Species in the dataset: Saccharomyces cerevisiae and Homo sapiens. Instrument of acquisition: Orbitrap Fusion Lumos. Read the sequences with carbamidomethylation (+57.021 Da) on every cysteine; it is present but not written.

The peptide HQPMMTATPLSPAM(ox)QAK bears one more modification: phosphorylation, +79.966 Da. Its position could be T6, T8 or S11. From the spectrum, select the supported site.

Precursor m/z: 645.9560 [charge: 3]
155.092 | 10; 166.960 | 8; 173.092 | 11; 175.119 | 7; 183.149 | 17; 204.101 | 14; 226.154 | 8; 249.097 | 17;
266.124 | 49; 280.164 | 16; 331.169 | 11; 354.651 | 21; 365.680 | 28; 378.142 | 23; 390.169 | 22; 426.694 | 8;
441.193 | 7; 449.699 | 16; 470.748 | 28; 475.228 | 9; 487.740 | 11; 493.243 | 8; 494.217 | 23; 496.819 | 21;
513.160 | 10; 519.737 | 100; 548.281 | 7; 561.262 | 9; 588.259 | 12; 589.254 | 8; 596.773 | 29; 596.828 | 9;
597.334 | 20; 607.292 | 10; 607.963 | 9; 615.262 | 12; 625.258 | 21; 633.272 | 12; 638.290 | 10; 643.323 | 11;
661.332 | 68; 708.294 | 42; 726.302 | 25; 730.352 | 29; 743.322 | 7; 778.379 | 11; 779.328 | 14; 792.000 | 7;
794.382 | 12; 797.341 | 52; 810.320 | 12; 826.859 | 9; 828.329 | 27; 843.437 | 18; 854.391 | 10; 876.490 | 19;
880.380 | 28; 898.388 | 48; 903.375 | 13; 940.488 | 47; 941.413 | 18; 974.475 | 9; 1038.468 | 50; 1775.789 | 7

Answer: S11 (HQPMMTATPLS(ph)PAM(ox)QAK). Putting the modification on S11 matches y9^2 at 519.737, b8 at 898.388 and y9 at 1038.468; putting it on T8 does not. Localization to S11 is in line with y9^2 at 519.737, b7 at 797.341 and y9 at 1038.468; localization to T6 is not.

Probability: 0.99
Annotation: 173.092: int(TA) | 249.097: b2-17 | 266.124: b2 | 331.169: y6^2 | 354.651: b6-18^2 | 365.680: y7-98^2 | 378.142: int(PLS(ph)) | 390.169: b7-18^2 | 449.699: b8^2 | 470.748: y9-98^2 | 475.228: y4-18 | 487.740: y9-64^2 | 493.243: y4 | 494.217: b4 | 519.737: y9^2 | 596.773: y11-18^2 | 597.334: y6-64 | 625.258: b5 | 633.272: int(PMMTAT) | 661.332: y6 | 708.294: b6-18 | 726.302: b6 | 730.352: y7-98 | 779.328: b7-18 | 797.341: b7 | 810.320: y7-18 | 826.859: y15-18^2 | 828.329: y7 | 843.437: y8-98 | 880.380: b8-18 | 898.388: b8 | 940.488: y9-98 | 941.413: y8 | 974.475: y9-64 | 1038.468: y9